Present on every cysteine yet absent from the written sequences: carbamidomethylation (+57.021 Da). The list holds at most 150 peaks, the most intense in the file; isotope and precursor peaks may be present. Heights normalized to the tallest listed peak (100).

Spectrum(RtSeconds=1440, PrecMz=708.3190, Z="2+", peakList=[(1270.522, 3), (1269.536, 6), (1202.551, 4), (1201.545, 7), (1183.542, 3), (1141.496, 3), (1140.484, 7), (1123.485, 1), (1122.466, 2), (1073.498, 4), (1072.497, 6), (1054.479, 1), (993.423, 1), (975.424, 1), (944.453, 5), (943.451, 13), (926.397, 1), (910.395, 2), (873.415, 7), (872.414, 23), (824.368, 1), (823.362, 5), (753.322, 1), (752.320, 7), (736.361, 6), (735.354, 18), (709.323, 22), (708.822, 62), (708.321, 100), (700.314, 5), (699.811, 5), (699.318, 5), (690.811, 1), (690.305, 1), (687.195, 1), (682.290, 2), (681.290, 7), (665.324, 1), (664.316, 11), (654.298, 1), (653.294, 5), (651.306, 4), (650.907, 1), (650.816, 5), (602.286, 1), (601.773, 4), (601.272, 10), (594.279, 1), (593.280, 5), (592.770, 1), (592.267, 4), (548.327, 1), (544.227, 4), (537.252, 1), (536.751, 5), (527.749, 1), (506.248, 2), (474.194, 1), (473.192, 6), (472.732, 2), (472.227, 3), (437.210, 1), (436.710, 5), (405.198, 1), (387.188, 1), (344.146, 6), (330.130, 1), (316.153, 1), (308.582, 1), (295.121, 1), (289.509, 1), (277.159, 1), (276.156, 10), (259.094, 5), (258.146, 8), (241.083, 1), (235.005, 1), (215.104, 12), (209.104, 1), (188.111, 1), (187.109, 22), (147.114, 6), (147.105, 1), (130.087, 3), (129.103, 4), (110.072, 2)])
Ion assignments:
imm H	110.072
y1-H2O	129.103
y1-NH3	130.087
y1	147.114
a2	187.109
a2 M+1	188.111
internal-AH	209.104
b2	215.104
internal-EE-H2O	241.083
y2-H2O	258.146
internal-EE	259.094
y2	276.156
y2 M+1	277.159
a3	316.153
internal-EEA	330.130
b3	344.146
y3-H2O	387.188
y3	405.198
y8²⁺	436.710
y8²⁺ M+1	437.210
y9²⁺	472.227
y9²⁺ M+1	472.732
b4	473.192
b4 M+1	474.194
y4	506.248
y10-H2O²⁺	527.749
y10²⁺	536.751
y10²⁺ M+1	537.252
b5	544.227
y11-H2O²⁺	592.267
y11-H2O²⁺ M+1	592.770
y5	593.280
y5 M+1	594.279
y11²⁺	601.272
y11²⁺ M+1	601.773
a6	653.294
a6 M+1	654.298
y6	664.316
y6 M+1	665.324
b6	681.290
b6 M+1	682.290
prec-H2O²⁺	699.318
prec-NH3²⁺	699.811
prec-NH3²⁺ M+1	700.314
prec²⁺	708.321
prec²⁺ M+1	708.822
prec²⁺ M+2	709.323
y7	735.354
y7 M+1	736.361
b7	752.320
b7 M+1	753.322
b8	823.362
b8 M+1	824.368
y8	872.414
y8 M+1	873.415
b9	910.395
y9	943.451
y9 M+1	944.453
b10-H2O	993.423
y10-H2O	1054.479
y10	1072.497
y10 M+1	1073.498
b11-H2O	1122.466
b11	1140.484
b11 M+1	1141.496
y11	1201.545
y11 M+1	1202.551
b12	1269.536
Ranked matches: {"DVEEAHAASTEEK": "confident"}
Error: +1.6 ppm | Protein's organism: Homo sapiens | Order not fixed by the main ion series: D1-V2

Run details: Species sampled: Homo sapiens. Method used for fragmentation: HCD.